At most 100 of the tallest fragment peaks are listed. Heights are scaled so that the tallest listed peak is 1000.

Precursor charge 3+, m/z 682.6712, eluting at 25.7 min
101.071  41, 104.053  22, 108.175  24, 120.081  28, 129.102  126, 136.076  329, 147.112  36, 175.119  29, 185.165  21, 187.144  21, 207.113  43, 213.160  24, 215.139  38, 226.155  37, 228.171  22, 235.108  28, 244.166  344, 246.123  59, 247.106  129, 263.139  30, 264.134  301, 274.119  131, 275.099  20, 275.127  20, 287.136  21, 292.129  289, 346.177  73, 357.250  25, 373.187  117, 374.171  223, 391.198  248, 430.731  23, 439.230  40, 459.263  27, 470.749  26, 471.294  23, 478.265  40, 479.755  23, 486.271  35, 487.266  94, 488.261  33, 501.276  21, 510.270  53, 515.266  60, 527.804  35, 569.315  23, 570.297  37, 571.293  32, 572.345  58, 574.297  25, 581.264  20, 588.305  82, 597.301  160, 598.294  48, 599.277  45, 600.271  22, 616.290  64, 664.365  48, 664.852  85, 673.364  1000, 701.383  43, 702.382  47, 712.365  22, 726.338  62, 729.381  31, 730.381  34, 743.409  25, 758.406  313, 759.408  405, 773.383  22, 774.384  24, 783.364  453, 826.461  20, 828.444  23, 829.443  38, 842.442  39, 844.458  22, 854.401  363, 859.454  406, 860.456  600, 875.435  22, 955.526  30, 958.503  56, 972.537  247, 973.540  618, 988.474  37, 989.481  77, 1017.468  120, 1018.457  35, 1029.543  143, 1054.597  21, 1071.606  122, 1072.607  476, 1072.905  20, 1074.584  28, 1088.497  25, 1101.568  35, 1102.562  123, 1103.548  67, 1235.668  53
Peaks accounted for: 104.053 M immonium; 136.076 Y immonium; 175.119 y1; 228.171 b2; 439.230 y3; 470.749 b9-H2O++; 479.755 b9++; 510.270 y4; 515.266 b10++; 597.301 y5; 726.338 y6; 743.409 b7; 783.364 y7; 826.461 b8-H2O; 844.458 b8; 854.401 y8; 958.503 b9; 1017.468 y9; 1029.543 b10; 1088.497 y10
Match: VKIAEMATNAYAGESATYR [confident, 99%]
Modifications: none
Monoisotopic mass: 2044.9888 Da
Matched intensity: 20%
Protein: Butyryl-CoA dehydrogenase (Celly_2543, F0RIL6)
Position in protein: 311-329
Species: Cellulophaga lytica
Observed mass: 2044.992 Da
Residues whose order the peaks leave open: V1-K2, I3-A7, T17-Y18
Apparently also in the isolation window: QYVLTGETNLPK (2+), giving 147.112 y1; 244.166 y2; 292.129 b2; 357.250 y3; 391.198 b3; 471.294 y4; 701.383 y6; 758.406 y7; 859.454 y8; 972.537 y9; 1071.606 y10

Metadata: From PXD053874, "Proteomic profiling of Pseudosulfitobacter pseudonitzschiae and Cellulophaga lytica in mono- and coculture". Organisms in this study: Cellulophaga lytica and Pseudosulfitobacter pseudonitzschiae. The study examines how coculture on agar affects the proteomes of the marine bacteria Pseudosulfitobacter pseudonitzschiae SW and Cellulophaga lytica PlyA2, which interact through microbial hitchhiking. Monocultures of each strain and cocultures were grown on rich marine agar, with four biological replicate plates per condition, and analysed by label-free shotgun proteomics. Conditions of this sample: material: cells from agar colonies; medium: RMAR agar (1.2% agar). Protein digestion was performed with trypsin. Instrument used: Orbitrap Exploris 480. Fragmentation used: HCD.